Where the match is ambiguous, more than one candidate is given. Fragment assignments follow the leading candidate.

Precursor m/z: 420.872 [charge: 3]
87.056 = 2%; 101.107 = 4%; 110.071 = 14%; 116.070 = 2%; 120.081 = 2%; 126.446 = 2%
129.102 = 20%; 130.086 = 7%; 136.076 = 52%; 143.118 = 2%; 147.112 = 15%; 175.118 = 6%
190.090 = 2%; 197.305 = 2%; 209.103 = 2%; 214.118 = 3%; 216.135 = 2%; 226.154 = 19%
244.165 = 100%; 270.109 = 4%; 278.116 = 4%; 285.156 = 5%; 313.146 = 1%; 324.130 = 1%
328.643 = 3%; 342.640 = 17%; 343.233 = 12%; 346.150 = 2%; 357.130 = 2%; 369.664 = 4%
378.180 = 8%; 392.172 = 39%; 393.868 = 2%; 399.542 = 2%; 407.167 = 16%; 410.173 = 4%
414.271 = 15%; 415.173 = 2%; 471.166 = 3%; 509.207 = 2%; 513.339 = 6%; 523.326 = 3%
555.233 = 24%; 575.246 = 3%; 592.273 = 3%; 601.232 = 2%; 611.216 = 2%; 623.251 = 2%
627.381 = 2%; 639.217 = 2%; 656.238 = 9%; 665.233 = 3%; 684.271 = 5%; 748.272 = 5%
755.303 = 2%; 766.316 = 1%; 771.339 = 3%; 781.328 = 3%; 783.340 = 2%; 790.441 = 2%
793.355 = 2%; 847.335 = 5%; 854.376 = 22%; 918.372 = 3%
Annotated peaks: N immonium (87.056), K immonium (101.107), H immonium (110.071), y(1)-18 (129.102), y(1)-17 (130.086), Y immonium (136.076), y(1) (147.112), int. AH (209.103), int. NV (214.118), y(2)-18 (226.154), y(2) (244.165), b(3)-64 (270.109), int. YN (278.116), int. NVA (285.156), int. DAH (324.130), y(3) (343.233), p-64(3+) (399.542), b(4)-64 (407.167), y(4) (414.271), b(7)-18(2+) (415.173), b(4) (471.166), y(5) (513.339), y(6) (627.381), b(6)-64 (684.271), b(6) (748.272), b(7)-64 (783.340), y(7) (790.441), b(7) (847.335), b(8)-64 (854.376), b(8) (918.372)
Match: M[+15.9949]DAHYNVAVPK [0.99]
Calculated monoisotopic mass: 1259.5969 Da
Bonds covered: 7 of 10
Protein match: Uncharacterized protein (SMACR_05340, A0A8S8ZSR6)
Species: Sordaria macrospora
Precursor neutral mass: 1259.594 Da
Order not fixed by the main ion series: M1-H4

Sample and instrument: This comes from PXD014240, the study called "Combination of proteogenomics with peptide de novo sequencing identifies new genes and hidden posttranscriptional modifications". Sampled organism(s): Sordaria macrospora. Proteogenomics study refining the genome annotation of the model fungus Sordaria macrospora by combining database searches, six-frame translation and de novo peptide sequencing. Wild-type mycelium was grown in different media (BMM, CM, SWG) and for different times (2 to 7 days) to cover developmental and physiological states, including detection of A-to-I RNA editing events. Conditions of this sample: strain: R19027 (wild type); genotype: wild type; genome: PRJNA391581; material: mycelium; time: 7 days; medium: BMM liquid medium; method: trypsin digestion, pH 8. Proteins were subjected to digestion with trypsin.